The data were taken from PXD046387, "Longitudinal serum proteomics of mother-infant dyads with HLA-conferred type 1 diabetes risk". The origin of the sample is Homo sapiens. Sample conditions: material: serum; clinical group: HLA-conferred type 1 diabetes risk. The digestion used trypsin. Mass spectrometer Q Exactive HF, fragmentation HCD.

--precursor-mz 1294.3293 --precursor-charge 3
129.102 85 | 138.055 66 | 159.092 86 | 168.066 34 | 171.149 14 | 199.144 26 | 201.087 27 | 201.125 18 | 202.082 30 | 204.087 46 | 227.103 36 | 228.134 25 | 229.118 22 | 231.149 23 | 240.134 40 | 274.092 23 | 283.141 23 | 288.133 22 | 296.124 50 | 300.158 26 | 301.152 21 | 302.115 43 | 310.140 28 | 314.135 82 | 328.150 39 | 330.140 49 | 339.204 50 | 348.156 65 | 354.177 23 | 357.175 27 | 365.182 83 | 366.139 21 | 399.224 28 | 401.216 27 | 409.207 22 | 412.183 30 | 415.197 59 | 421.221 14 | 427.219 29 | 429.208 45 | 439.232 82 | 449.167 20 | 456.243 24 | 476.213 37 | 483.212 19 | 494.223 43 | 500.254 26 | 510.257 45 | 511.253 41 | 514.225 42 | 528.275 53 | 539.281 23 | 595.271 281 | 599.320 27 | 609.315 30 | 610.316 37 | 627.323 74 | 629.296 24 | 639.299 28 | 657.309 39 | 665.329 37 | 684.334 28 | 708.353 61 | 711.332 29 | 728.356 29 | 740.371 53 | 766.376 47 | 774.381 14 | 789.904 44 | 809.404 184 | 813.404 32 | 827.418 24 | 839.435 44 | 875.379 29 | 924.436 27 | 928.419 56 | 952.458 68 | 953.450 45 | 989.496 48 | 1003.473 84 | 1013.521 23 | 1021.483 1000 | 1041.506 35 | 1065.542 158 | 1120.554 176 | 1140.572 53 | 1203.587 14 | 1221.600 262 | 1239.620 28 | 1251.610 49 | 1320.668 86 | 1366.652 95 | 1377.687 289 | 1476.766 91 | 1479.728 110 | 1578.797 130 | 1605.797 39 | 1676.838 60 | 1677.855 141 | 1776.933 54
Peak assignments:
y2 +W[Dioxidation]K	365.182
y3 +E	494.223
y4 +T	595.271
y5 +I	708.353
y6 +T	809.404
y7 +D	924.436
y8 +P	1021.483
y9 +V	1120.554
y10 +T	1221.600
y11 +V	1320.668
y12 +G	1377.687
y13 +V	1476.766
y14 +E	1605.797
y15 +A	1676.838
b3 +KYF	439.232
b5 +PE	665.329
b6 +T	766.376
b7 +W	952.458
b8 +I	1065.542
b9 +W	1251.610
b10 +D	1366.652
b11 +L	1479.728
b11++	740.371
b12 +V	1578.797
b12++	789.904
b13 +V	1677.855
b13++	839.435
b14 +V	1776.933
b16++ +NS	989.496
y1-H2O	129.102
y2-NH3	348.156
y3-H2O	476.213
y8-H2O	1003.473
y10-H2O	1203.587
b3-H2O	421.221
int VV-CO	171.149
int VV	199.144
int AE	201.087
int VT	201.125
int NS	202.082
int PE	227.103
int AGV	228.134
int DL	229.118
int VNS-H2O	283.141
int TW	288.133
int PDT-H2O	296.124
int VNS	301.152
int WD	302.115
int PET-H2O	310.140
int PDT	314.135
int PET	328.150
int NSAG	330.140
int GVAE	357.175
int VAEV	399.224
int TWI	401.216
int IWD	415.197
int PDTI	427.219
int TEW[Dioxidation]	449.167
int PDTITE	657.309
imm. W	159.092
Matches:
#1 KYFPETWIWDLVVVNSAGVAEVGVTVPDTITEW[Dioxidation]K [0.90]
Chemical formula: C182H270N40O54
Calculated monoisotopic mass: 3879.9611 Da
Mass error: +1.3 ppm
Explained intensity: 79%
From protein: Alpha-2-macroglobulin (A2M, P01023)
Location: 733-766
Species: Homo sapiens
Observed mass: 3879.966 Da